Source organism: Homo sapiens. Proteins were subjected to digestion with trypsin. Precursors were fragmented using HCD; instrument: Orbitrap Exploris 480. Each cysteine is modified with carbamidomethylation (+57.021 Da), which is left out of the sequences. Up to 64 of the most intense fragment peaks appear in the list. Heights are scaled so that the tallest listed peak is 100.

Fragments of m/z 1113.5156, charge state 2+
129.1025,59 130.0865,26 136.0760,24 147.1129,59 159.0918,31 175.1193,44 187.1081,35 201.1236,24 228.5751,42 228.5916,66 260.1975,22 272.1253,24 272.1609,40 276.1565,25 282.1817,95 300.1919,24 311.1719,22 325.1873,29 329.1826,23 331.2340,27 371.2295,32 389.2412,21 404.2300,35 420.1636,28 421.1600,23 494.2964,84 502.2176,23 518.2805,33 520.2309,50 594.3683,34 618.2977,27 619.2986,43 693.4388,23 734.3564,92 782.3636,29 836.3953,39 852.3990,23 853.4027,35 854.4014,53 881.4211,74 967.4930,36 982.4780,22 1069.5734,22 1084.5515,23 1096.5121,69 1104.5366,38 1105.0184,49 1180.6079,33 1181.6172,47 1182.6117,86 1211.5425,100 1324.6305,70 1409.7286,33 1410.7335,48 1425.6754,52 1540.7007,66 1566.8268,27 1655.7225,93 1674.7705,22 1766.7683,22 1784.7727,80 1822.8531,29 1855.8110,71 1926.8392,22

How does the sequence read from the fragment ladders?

Precursor m/z 1113.5156 at 2+ works out to 2225.017 Da neutral mass.

Here is the y series, read from the C-terminus and starting from water plus a proton (19.018):
y1 147.1129: +128.0951 = K
y2 276.1565: +129.0436 = E
y3 389.2412: +113.0847 = L/I
y4 518.2805: +129.0393 = E
y6 734.3564: +216.0759 = a gap that may be D + T, or E + S (this step gives no order)
y7 881.4211: +147.0647 = F
y8 982.4780: +101.0569 = T
y9 1096.5121: +114.0341 = N
y10 1211.5425: +115.0304 = D
y11 1324.6305: +113.0880 = L/I
y12 1425.6754: +101.0449 = T
y13 1540.7007: +115.0253 = D
y14 1655.7225: +115.0218 = D
y15 1784.7727: +129.0502 = E
y16 1855.8110: +71.0383 = A
y17 1926.8392: +71.0282 = A
Last y ion to whole peptide (MH+): 299.18 = a gap, left open

b-ion series, N-terminus onward, starting at 1.007 (a proton):
b2 187.1081: +186.1008 = a gap that may be S + V (this step gives no order)
b3 300.1919: +113.0838 = L/I
b4 371.2295: +71.0376 = A

So far the sequence reads <gap 186.1008>LAAEDDTLDNTF<gap 216.0759>ELEK, with masses in place of the unread parts. Each L may be isoleucine.

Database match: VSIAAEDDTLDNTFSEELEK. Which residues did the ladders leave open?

VS weighs 186.100, for the gap of 186.1008.
SE weighs 216.075, for the gap of 216.0759.
Calculated mass 2225.022 Da; observed 2225.017 Da.

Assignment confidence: firm, 99%
Identified fragments: 147.11 [y(1)+], 276.16 [y(2)+], 389.24 [y(3)+], 518.28 [y(4)+], 734.36 [y(6)+], 881.42 [y(7)+], 982.48 [y(8)+], 1096.51 [y(9)+], 1211.54 [y(10)+], 1324.63 [y(11)+], 1425.68 [y(12)+], 1540.70 [y(13)+], 1655.72 [y(14)+], 1784.77 [y(15)+], 1855.81 [y(16)+], 1926.84 [y(17)+], 187.11 [b(2)+], 300.19 [b(3)+], 371.23 [b(4)+], 129.10 [y(1)-H2O+], 130.09 [y(1)-NH3+], 1766.77 [y(15)-H2O+], 282.18 [b(3)-H2O+], 201.12 [internal-SI], 272.13 [internal-AAE], 272.16 [internal-SIA]